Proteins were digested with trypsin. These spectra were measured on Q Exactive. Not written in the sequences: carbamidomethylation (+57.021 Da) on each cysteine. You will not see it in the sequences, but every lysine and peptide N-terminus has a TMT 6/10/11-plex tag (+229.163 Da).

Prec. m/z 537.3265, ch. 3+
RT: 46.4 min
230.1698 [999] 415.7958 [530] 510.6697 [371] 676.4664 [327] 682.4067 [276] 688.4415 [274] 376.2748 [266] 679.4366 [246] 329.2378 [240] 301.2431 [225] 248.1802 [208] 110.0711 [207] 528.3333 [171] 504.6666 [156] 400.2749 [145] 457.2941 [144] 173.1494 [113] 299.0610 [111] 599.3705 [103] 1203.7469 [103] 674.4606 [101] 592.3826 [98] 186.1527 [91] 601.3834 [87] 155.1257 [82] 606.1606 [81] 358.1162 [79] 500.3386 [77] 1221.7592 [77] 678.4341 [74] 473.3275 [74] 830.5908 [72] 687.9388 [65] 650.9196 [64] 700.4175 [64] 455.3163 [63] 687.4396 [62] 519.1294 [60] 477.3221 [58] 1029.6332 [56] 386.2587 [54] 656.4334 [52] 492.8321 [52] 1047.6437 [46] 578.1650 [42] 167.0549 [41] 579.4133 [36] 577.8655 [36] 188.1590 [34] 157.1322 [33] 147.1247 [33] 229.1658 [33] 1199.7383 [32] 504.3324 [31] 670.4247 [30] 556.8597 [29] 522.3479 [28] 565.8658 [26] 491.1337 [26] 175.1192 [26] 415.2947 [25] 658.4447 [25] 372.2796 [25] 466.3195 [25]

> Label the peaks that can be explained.
376.2748 -> y1 +K, 830.5908 -> y3 +PK, 415.7958 -> y3++, 329.2378 -> b1 +V, 400.2749 -> b2 +A, 457.2941 -> b3 +G, 528.3333 -> b4 +A, 599.3705 -> b5 +A, 492.8321 -> y5-H3PO4++, 556.8597 -> y7-H3PO4++, 592.3826 -> y8-H3PO4++, 682.4067 -> b6-H3PO4, 301.2431 -> a1, 372.2796 -> a2, 500.3386 -> a4, 504.6666 -> prec-H3PO4+++, 230.1698 -> whole tag

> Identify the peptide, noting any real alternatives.
VAGAAT[+79.9663]PKK
Confidence in the match: 0.99
Runners-up: -

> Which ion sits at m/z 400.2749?
Peak m/z 400.2749 -> b2: the first 2 residues (VA), charge 1+.

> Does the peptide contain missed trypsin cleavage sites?
Yes, 1; the enzyme did not cut after K8.

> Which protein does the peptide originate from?
Histone H1.3 (H1-3, P16402), residues 142 to 150.

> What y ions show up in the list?
y1 and y3.